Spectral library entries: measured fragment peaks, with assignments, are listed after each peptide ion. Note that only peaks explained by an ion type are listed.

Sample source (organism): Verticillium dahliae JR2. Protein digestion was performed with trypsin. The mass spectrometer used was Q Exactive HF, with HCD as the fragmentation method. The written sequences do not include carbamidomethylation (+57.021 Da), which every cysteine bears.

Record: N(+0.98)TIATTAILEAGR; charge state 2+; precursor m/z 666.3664
1002.558; 90.9 [y10]
984.543; 17.2 [y10-H2O]
931.522; 100.0 [y9]
830.475; 58.1 [y8]
729.428; 49.9 [y7]
658.389; 47.0 [y6]
545.305; 40.2 [y5]
484.244; 12.5 [b5-H2O]
432.221; 27.8 [y4]
401.204; 13.7 [b4]
383.193; 13.9 [b4-H2O]
330.166; 22.9 [b3]
312.155; 53.3 [b3-H2O]
303.178; 30.4 [y3]
217.082; 57.1 [b2]
199.071; 14.7 [b2-H2O]
189.087; 24.4 [a2]
185.128; 15.0 [internal IA]
175.120; 15.3 [y1]
Match confidence: 98%